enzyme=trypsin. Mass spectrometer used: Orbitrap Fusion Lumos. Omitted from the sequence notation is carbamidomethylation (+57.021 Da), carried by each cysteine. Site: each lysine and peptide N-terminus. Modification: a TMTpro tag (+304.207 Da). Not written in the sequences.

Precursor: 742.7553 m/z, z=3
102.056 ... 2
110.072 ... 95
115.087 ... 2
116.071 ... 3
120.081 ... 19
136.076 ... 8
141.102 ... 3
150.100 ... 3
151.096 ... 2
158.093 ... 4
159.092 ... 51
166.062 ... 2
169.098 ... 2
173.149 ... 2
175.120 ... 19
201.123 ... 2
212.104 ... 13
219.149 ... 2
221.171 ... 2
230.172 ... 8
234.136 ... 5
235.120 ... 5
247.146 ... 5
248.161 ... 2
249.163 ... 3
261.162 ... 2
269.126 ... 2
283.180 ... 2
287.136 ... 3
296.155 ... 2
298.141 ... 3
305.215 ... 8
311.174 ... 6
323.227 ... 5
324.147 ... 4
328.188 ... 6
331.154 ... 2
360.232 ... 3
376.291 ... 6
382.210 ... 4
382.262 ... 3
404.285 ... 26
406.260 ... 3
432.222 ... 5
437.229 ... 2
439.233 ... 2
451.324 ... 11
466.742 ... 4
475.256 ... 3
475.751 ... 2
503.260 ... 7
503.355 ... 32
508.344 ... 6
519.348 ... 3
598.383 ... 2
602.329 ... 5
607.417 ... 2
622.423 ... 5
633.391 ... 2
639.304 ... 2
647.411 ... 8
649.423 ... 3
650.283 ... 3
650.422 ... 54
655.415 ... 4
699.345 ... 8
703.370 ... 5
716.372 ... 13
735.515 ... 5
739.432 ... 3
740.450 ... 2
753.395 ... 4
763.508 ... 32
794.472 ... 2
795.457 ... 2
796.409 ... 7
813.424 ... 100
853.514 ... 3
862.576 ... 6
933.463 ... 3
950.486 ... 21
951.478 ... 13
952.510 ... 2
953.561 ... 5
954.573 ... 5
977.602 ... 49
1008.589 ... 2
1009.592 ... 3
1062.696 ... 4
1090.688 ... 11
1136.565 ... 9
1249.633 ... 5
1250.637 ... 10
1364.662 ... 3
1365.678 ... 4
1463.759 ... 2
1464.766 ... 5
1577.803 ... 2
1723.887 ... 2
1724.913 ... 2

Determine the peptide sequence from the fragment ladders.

The precursor appears at m/z 742.7553 with charge 3+; its neutral mass is 2225.244 Da.

y series | from C-terminus | start H2O + H+ (19.018):
y1 175.120: +156.102 = R
y ion 432.222: +257.102 = a gap that fits A + W, or C(+57.02) + P, or E + Q (order open)
y ion 503.260: +71.038 = A
y ion 602.329: +99.069 = V
y ion 716.372: +114.043 = N
y ion 813.424: +97.052 = P
y ion 950.486: +137.062 = H
y ion 1136.565: +186.079 = W
y ion 1463.759: +327.194 = a stretch of undetermined residues
End of the y ladder to MH+: 762.49 = a stretch of undetermined residues

b series, read from the N-terminus, beginning at a proton (1.007):
b1 404.285: +403.278 = V with the terminal +304.21
b2 503.355: +99.070 = V
b3 650.422: +147.067 = F
b4 763.508: +113.086 = L/I
b5 862.576: +99.068 = V
b6 977.602: +115.026 = D
b7 1090.688: +113.086 = L/I

These steps get as far as VVFLVDLWHPNVA[gap 257.102]R, leaving the gaps open. Each L may be isoleucine.

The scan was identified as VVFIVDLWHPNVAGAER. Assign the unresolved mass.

257.102 = GAE (calculated 257.101)
Peptide mass: 2225.228 Da (calculated).

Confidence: 0.99
Fragment matches: y8 813.424; immonium H 110.072; b3 650.422; immonium W 159.092; b6 977.602; b4 763.508; b2 503.355; b1 404.285; y9 950.486; immonium F 120.081; y1 175.120; internal PN 212.104; y7 716.372; b7 1090.688; y10 1136.565; y7-NH3 699.345; cleaved tag 305.215; y5 503.260; b5 862.576; internal PNV 311.174; internal IVD 328.188; a1 376.291; y6 602.329; y4 432.222; internal HP 235.120; internal VF 247.146; a3 622.423; a4 735.515; y9-H2O++ 466.742; y1-NH3 158.093; internal PNVA 382.210; internal WH 324.147; a7 1062.696; y9-NH3 933.463; y2-NH3 287.136; internal FIVD 475.256; internal VFI 360.232; immonium E 102.056; y13 1463.759; internal PNVAG 439.233; y9++ 475.751; internal FI 261.162; y15 1723.887; internal LWH 437.229; internal VF-CO 219.149